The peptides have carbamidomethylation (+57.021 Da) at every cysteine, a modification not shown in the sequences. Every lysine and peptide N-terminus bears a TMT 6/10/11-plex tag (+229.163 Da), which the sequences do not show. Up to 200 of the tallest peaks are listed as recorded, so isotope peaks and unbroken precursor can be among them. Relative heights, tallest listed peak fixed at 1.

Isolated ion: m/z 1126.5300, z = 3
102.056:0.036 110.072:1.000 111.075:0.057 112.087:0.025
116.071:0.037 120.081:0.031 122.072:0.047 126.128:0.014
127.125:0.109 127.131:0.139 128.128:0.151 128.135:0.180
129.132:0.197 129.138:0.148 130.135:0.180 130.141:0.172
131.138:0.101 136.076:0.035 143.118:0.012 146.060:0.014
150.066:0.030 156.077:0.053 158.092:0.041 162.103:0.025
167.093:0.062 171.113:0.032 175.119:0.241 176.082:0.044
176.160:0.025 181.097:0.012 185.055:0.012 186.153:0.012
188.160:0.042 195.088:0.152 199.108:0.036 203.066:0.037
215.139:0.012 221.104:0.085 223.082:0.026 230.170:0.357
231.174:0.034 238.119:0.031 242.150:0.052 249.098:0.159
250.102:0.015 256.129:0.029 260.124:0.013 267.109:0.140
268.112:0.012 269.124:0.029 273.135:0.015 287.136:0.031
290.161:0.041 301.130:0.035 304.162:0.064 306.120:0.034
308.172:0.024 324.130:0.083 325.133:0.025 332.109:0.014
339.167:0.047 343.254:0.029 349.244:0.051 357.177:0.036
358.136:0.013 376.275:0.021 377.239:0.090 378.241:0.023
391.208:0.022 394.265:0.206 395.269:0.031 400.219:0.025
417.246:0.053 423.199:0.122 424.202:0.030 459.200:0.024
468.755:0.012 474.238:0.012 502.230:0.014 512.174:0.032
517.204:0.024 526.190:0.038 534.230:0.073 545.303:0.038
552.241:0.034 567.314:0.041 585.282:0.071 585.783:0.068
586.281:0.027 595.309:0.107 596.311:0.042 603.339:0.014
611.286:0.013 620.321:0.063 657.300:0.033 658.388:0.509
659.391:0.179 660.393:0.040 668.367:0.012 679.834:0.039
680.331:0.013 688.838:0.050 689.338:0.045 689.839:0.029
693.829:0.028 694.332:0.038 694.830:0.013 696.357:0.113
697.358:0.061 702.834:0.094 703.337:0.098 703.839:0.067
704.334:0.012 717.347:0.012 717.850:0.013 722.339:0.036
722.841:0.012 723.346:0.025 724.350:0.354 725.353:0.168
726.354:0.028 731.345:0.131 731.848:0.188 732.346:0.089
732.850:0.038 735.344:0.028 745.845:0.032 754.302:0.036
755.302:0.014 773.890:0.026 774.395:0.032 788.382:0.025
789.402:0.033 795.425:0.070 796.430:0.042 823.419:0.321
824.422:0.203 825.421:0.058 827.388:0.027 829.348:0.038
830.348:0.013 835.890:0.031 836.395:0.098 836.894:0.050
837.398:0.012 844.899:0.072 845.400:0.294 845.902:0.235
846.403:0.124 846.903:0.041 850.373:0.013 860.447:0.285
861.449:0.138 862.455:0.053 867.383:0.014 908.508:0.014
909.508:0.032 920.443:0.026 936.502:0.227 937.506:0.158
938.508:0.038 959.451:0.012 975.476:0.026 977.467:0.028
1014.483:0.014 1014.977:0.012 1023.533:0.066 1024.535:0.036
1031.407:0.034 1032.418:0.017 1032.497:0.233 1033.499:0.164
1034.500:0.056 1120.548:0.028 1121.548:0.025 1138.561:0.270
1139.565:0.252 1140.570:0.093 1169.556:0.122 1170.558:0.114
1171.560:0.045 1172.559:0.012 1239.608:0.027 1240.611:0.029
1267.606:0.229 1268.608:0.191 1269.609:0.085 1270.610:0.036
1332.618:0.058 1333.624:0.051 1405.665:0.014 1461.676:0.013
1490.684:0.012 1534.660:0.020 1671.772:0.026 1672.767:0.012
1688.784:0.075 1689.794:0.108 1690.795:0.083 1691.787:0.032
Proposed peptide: FW[Dioxidation]EVISDEHGIDPTGTYHGDSDLQLER
Probability correct: 90%
Modifications: dioxidation on W2
Chemical formula: C145[13C]4H218N37[15N]O52
Bonds covered: 22 of 26
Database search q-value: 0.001
What each peak is:
110.072	Imm-H
658.388	y5
230.170	cleaved tag
724.350	b3
823.419	b4
845.400	b12^2
860.447	y7
1138.561	b7
1139.565	b7+i
175.119	y1
845.902	b12^2+i
1032.497	y9
1267.606	b8
936.502	b5
824.422	b4+i
129.132	reporter
1268.608	b8+i
731.848	b10^2+i
128.135	reporter
130.135	reporter
659.391	y5+i
130.141	reporter
725.353	b3+i
1033.499	y9+i
249.098	int EH-H2O
937.506	b5+i
195.088	int HG
128.128	reporter
129.138	reporter
267.109	int EH
127.131	reporter
861.449	y7+i
731.345	b10^2
846.403	b12^2+2i
1169.556	y10
423.199	int HGID
1170.558	y10+i
696.357	a3
127.125	reporter
1689.794	b12
595.309	b2
131.138	reporter
703.337	b9^2+i
836.395	b12-H2O^2
702.834	b9^2
1140.570	b7+2i
377.239	b1
732.346	b10^2+2i
1269.609	b8+2i
324.130	int EHG
1690.795	b12+i
1688.784	y15
844.899	y15^2
585.282	y10^2
795.425	a4
585.783	y10^2+i
703.839	b9^2+2i
1023.533	b6
304.162	y2
167.093	int HG-CO
697.358	a3+i
1332.618	y11
825.421	b4+2i
111.075	Imm-H+i
1034.500	y9+2i
417.246	y3
862.455	y7+2i
242.150	int LQ
1333.624	y11+i
349.244	a1
836.894	b12-H2O^2+i
1171.560	y10+2i
796.430	a4+i
596.311	b2+i
846.903	b12^2+3i
567.314	a2
158.092	y1-NH3
660.393	y5+2i
545.303	y4
694.332	b9-H2O^2+i
938.508	b5+2i
732.850	b10^2+3i
203.066	int SD
102.056	Imm-E
1024.535	b6+i
199.108	int PT
1270.610	b8+3i
357.177	int DLQ
722.339	b10-H2O^2
136.076	Imm-Y
301.130	int YH
231.174	cleaved tag+i
306.120	int EHG-H2O
657.300	int PTGTYH
1691.787	b12+2i
745.845	y13^2
171.113	int GI
120.081	Imm-F
287.136	y2-NH3
238.119	int PTG-H2O
835.890	y15-H2O^2
424.202	int HGID+i
256.129	int PTG
1240.611	a8+i
726.354	b3+2i
693.829	b9-H2O^2
1239.608	a8
586.281	y10^2+2i
1671.772	b12-H2O
975.476	y8
400.219	y3-NH3
112.087	Imm-R-NH3
325.133	int EHG+i
308.172	int HGI
459.200	int GTYH
378.241	b1+i
250.102	int EH-H2O+i
273.135	int YH-CO
908.508	a5
332.109	int SDE
1014.483	y9-H2O
126.128	reporter
694.830	b9-H2O^2+2i
260.124	int TGT
1461.676	b10
143.118	int GI-CO
268.112	int EH+i
1490.684	y13
837.398	b12-H2O^2+2i
722.841	b10-H2O^2+i
1672.767	b12-H2O+i
185.055	int SD-H2O
1172.559	y10+3i
181.097	int PT-H2O

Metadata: Origin (species): Mus musculus. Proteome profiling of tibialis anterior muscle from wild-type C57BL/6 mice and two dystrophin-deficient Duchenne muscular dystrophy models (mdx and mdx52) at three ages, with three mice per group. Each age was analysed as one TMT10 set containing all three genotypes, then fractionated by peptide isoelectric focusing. Sample conditions: strain: C57BL/6 background; material: tibialis anterior muscle; health: mixed: healthy and Duchenne muscular dystrophy models; time: 16 weeks of age; multiplexed genotypes: wild type, mdx, mdx52 (3 mice each); fraction: IEF fraction 20. The protein sample was treated with trypsin for digestion. Instrument: Q Exactive; fragmentation: HCD.